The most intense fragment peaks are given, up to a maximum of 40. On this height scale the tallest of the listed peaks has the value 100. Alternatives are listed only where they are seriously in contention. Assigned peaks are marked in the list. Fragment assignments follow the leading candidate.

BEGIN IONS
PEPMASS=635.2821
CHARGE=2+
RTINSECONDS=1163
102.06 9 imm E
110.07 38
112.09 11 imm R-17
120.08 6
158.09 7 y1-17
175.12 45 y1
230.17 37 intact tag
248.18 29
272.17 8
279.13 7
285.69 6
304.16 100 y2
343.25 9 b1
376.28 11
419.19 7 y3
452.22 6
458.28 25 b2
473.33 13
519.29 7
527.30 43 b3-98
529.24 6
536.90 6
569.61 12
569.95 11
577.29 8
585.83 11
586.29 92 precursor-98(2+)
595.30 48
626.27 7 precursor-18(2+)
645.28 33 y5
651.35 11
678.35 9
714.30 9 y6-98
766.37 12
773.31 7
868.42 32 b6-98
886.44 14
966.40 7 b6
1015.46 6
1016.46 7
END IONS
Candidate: [+229.1629]-LDS[+79.9663]PEDER - high, 99%
Modified residues: a TMT 6/10/11-plex tag on the N-terminus and phosphorylation on S3
Formula: C46[13C]4H82N12[15N]O23P
Cleavages seen: 6 of 7
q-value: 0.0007
Taxon: Danio rerio
Stretches of unproven order: P4-E5

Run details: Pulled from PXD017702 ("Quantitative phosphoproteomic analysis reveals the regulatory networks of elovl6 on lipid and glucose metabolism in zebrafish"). Taxonomy: Danio rerio. Recorded for this sample: material: liver; extract: IMAC phosphopeptide enrichment; tmt mix: wild type and elovl6 knockout livers. The proteins had been digested by trypsin. Instrument: Q Exactive Plus (fragmentation by HCD).